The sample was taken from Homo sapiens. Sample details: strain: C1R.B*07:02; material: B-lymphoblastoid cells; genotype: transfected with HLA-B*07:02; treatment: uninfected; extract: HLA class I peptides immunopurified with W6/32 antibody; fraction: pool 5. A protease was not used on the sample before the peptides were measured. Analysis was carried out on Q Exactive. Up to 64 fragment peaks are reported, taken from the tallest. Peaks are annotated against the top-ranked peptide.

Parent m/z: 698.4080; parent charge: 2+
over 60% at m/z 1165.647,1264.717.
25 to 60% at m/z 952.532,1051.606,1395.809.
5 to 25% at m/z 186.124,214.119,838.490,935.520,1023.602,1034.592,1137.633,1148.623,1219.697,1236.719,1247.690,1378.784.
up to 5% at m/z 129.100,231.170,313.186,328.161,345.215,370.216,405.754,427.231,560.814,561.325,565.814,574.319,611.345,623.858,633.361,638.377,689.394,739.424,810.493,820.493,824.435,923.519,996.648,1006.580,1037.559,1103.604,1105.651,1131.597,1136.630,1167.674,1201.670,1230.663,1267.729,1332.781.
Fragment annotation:
int(VN-28)	186.124
int(VN)	214.119
y(2)	231.170
int(VNV)	313.186
int(NVN)	328.161
y(3)	345.215
b(7)^2+	370.216
int(VNVN)	427.231
b(11)-18^2+	574.319
b(12)-18^2+	623.858
b(6)	638.377
b(7)	739.424
a(8)	810.493
b(8)	838.490
b(9)-17	935.520
b(9)	952.532
b(10)	1051.606
b(11)-17	1148.623
b(11)	1165.647
a(12)	1236.719
b(12)-17	1247.690
b(12)	1264.717
y(12)	1267.729
prec	1395.809
Assignment: KPRAGQTVNVNVI
Est. probability: 0.99
Alternatives: n/a
Modified residues: none; Precursor mass error: +1.5 ppm; Matched intensity: 80%; Bond coverage: 8 of 12; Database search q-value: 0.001; Source protein: Claspin (CLSPN, Q9HAW4); Location: 544-556; Taxon: Homo sapiens; Residues the ladder does not order: P2-Q6